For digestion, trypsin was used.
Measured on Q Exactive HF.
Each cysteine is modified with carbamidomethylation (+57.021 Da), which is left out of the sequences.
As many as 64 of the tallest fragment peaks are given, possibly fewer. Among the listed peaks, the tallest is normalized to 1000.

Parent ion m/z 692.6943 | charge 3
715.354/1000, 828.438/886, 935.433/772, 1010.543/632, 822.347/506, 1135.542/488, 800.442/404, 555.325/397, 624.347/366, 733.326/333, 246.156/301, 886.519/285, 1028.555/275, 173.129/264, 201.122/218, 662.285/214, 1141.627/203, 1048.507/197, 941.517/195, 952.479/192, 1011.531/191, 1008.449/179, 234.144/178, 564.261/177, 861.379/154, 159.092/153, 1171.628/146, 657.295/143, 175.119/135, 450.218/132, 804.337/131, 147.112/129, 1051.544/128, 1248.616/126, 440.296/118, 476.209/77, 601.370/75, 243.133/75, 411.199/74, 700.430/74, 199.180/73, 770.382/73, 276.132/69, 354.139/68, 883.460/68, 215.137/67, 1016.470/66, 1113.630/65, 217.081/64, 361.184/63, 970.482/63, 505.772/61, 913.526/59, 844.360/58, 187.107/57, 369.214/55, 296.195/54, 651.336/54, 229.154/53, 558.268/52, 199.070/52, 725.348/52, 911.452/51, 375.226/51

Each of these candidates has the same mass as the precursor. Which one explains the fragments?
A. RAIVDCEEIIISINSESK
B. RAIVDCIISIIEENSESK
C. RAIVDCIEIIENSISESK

RAIVDCIISIIEENSESK, option B. Count the b and y ions that match: 7 for A, 16 for B and 8 for C.

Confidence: confident, 99%
Peak assignments: 147.11 (y1+); 234.14 (y2+); 450.22 (y4+); 564.26 (y5+); 822.35 (y7+); 935.43 (y8+); 1048.51 (y9+); 1135.54 (y10+); 1248.62 (y11+); 440.30 (b4+); 555.33 (b5+); 715.35 (b6+); 828.44 (b7+); 941.52 (b8+); 1028.56 (b9+); 1141.63 (b10+); 804.34 (y7-H2O+); 1010.54 (b9-H2O+); 1011.53 (b9-NH3+); 505.77 (b9-H2O++); 800.44 (a7+); 913.53 (a8+); 173.13 (internal-IS-CO); 199.07 (internal-SE-H2O); 201.12 (internal-IS); 215.14 (internal-IE-CO); 217.08 (internal-SE); 243.13 (internal-IE)